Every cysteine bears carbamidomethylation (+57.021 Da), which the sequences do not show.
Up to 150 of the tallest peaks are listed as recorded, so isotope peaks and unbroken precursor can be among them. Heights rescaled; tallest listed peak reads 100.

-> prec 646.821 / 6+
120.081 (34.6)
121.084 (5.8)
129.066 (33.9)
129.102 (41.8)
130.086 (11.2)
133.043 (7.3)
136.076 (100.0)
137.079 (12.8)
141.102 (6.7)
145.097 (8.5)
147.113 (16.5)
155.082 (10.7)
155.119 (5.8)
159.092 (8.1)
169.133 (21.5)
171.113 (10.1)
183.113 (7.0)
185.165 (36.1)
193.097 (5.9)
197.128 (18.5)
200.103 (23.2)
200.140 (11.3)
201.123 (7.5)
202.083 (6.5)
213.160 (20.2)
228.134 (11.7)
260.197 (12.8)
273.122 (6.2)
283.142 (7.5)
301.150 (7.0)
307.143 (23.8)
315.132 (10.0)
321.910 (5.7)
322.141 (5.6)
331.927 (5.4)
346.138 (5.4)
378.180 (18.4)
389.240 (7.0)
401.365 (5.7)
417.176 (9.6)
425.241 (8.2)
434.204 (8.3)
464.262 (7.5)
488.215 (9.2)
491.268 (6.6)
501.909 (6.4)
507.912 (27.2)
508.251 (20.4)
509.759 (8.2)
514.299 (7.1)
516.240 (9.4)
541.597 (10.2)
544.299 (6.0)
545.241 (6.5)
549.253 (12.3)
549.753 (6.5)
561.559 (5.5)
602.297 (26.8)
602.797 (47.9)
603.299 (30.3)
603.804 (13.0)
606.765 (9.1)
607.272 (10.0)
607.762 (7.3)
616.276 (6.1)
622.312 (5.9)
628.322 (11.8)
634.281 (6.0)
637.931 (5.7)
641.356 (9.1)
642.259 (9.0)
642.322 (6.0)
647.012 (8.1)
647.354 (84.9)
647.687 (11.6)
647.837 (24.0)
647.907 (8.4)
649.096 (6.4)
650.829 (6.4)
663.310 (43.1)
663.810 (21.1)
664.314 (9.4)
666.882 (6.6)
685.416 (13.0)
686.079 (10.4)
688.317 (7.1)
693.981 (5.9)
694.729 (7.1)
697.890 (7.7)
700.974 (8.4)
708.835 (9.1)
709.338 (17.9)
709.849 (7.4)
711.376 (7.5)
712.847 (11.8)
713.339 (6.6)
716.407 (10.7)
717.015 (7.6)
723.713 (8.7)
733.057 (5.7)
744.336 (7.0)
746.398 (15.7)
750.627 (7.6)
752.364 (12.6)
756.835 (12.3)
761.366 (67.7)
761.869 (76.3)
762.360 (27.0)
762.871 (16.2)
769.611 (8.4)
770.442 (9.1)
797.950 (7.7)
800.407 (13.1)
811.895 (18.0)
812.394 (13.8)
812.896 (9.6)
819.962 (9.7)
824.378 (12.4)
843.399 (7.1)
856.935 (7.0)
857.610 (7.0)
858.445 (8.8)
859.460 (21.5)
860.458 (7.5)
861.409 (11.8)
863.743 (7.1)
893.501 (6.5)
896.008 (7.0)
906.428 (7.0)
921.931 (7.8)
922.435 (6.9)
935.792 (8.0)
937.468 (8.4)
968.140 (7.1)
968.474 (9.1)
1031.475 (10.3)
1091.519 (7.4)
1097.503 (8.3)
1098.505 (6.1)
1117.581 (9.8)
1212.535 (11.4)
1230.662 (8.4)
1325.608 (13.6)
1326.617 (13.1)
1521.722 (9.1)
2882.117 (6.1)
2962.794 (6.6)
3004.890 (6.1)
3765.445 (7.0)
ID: GAADFTAQVIVLNHPGQISNGYTPVLDCHTAHIACK
Certainty: 0.99
Mods: only the fixed ones; Elemental formula: C169H263N49O52S2; Intensity explained: 55%; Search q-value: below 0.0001; Observed mass: 3874.882 Da; Residues the ladder does not order: G1-A2, F5-A7, Q8-V9, V11-N20, G21-Y22, T30-A31
Peak annotations:
imm F: 120.081
imm F M+1: 121.084
b2: 129.066
y1-H2O: 129.102
y1-NH3: 130.086
imm C(cam): 133.043
imm Y: 136.076
imm Y M+1: 137.079
y1: 147.113
internal PG: 155.082
internal PV-CO: 169.133
internal IS-H2O: 183.113
internal VI-CO: 185.165
internal PV: 197.128
b3: 200.103
internal QV-CO: 200.140
internal IS: 201.123
internal SN: 202.083
internal VI: 213.160
internal QV: 228.134
internal PGQ: 283.142
internal TAQ: 301.150
y2: 307.143
b4: 315.132
internal GYT: 322.141
y3: 378.180
internal PVLD: 425.241
internal VLNH: 464.262
internal VLDC: 488.215
y4: 491.268
y13³⁺: 507.912
y13³⁺ M+1: 508.251
y14³⁺: 541.597
y9²⁺: 549.253
y9²⁺ M+1: 549.753
y10²⁺: 606.765
y10²⁺ M+1: 607.272
b7-H2O: 616.276
y5: 628.322
b7: 634.281
y11²⁺: 663.310
y11²⁺ M+1: 663.810
y11²⁺ M+2: 664.314
y12²⁺: 712.847
b8-H2O: 744.336
y13-H2O²⁺: 752.364
y13²⁺: 761.366
y13²⁺ M+1: 761.869
y7: 800.407
y14²⁺: 811.895
y14²⁺ M+1: 812.394
y14²⁺ M+2: 812.896
b9-H2O: 843.399
b9: 861.409
y16²⁺: 921.931
y16²⁺ M+1: 922.435
y8: 937.468
y26³⁺: 968.140
y26³⁺ M+1: 968.474
y9: 1097.503
y9 M+1: 1098.505
y10: 1212.535
y11: 1325.608
y11 M+1: 1326.617
y13: 1521.722

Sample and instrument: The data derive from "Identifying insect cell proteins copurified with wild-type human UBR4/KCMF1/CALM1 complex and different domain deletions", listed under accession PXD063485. The sample is from Trichoplusia ni. Human UBR4/KCMF1/CALM1 E4 ubiquitin ligase complexes (wild type and deletions of the KCMF1 ZZ-DZB domain, the UBR4 BS2 domain or the UBR4 UBL domain) were purified from insect cells. LC-MS identified insect proteins that copurify with the complexes, looking for proteins lost on domain deletion. Digests with three proteases were used to map the native N-termini of the copurified proteins. Each run is a combined search result covering several complex variants. Recorded for this sample: strain: High Five cells; material: purified recombinant human UBR4/KCMF1/CALM1 complex with copurified insect proteins; extract: HisTrap affinity and size-exclusion purification. The protein sample was treated with trypsin for digestion. The spectra come from Orbitrap Exploris 480, and fragmentation was by HCD.